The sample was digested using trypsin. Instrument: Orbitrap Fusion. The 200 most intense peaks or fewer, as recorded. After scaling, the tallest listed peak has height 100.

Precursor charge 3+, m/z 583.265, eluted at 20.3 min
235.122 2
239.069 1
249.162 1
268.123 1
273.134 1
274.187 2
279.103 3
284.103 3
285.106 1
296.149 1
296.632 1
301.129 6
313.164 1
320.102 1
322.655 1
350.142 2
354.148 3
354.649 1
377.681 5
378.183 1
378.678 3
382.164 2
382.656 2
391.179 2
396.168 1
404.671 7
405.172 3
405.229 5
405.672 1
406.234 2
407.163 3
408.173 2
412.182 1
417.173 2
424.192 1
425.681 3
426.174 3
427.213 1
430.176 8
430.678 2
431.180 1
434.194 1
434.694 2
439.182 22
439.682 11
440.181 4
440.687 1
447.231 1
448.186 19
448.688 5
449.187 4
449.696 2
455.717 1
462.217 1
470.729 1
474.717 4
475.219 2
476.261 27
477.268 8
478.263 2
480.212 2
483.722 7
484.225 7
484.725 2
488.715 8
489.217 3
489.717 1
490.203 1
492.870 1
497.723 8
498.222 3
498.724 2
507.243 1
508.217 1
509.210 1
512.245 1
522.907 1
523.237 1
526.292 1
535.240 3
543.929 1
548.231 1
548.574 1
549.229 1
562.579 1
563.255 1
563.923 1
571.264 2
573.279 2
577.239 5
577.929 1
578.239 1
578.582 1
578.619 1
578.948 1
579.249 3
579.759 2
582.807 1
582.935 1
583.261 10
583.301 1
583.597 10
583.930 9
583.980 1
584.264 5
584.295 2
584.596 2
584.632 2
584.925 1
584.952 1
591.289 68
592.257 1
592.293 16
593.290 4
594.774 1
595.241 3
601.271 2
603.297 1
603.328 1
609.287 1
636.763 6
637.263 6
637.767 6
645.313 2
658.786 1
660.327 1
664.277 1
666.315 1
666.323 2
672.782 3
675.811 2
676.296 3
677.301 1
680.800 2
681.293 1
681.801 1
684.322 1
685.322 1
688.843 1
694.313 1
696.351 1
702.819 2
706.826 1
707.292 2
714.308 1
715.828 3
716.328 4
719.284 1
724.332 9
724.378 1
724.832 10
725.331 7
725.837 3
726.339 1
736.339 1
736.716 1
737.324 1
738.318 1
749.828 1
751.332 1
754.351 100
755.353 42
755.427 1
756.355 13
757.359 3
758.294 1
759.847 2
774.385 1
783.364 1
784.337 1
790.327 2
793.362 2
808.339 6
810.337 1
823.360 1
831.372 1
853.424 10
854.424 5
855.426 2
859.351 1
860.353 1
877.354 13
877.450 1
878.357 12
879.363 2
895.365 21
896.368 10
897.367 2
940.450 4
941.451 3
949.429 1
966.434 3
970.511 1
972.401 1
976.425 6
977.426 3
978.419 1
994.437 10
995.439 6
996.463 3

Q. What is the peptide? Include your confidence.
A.
1. YHPHGDTSVYDAMVR	99%

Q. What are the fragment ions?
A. 268.123 = b4++ | 273.134 = a2 | 274.187 = y2 | 296.149 = y5++ | 296.632 = b5++ | 301.129 = b2 | 354.148 = b6++ | 354.649 = b6++ isotope | 377.681 = y6++ | 378.183 = y6++ isotope | 404.671 = b7++ | 405.172 = b7++ isotope | 405.229 = y3 | 405.672 = b7++ 2nd isotope | 406.234 = y3 isotope | 407.163 = internal-PHGD | 427.213 = y7++ | 439.182 = b8-H2O++ | 439.682 = b8-H2O++ isotope | 440.181 = b8-H2O++ 2nd isotope | 448.186 = b8++ | 448.688 = b8++ isotope | 449.187 = b8++ 2nd isotope | 462.217 = y8-NH3++ | 470.729 = y8++ | 476.261 = y4 | 477.268 = y4 isotope | 488.715 = b9-H2O++ | 489.217 = b9-H2O++ isotope | 489.717 = b9-H2O++ 2nd isotope | 497.723 = b9++ | 498.222 = b9++ isotope | 498.724 = b9++ 2nd isotope | 507.243 = a4 | 508.217 = internal-PHGDT | 512.245 = y9-H2O++ | 535.240 = b4 | 573.279 = y5-H2O | 579.249 = b10++ | 583.261 = precursor+++ | 583.597 = precursor+++ isotope | 583.930 = precursor+++ 2nd isotope | 584.264 = precursor+++ 3rd isotope | 591.289 = y5 | 592.257 = b5 | 592.293 = y5 isotope | 636.763 = b11++ | 637.263 = b11++ isotope | 637.767 = b11++ 2nd isotope | 675.811 = y12++ | 707.292 = b6 | 715.828 = y13-NH3++ | 716.328 = y13-NH3++ isotope | 724.332 = y13++ | 724.832 = y13++ isotope | 725.331 = y13++ 2nd isotope | 725.837 = y13++ 3rd isotope | 736.339 = y6-H2O | 737.324 = y6-NH3 | 754.351 = y6 | 755.353 = y6 isotope | 756.355 = y6 2nd isotope | 757.359 = y6 3rd isotope | 784.337 = y14-NH3++ | 790.327 = b7-H2O | 808.339 = b7 | 853.424 = y7 | 854.424 = y7 isotope | 855.426 = y7 2nd isotope | 877.354 = b8-H2O | 878.357 = b8-H2O isotope | 879.363 = b8-H2O 2nd isotope | 895.365 = b8 | 896.368 = b8 isotope | 897.367 = b8 2nd isotope | 940.450 = y8 | 941.451 = y8 isotope | 966.434 = a9 | 976.425 = b9-H2O | 977.426 = b9-H2O isotope | 994.437 = b9 | 995.439 = b9 isotope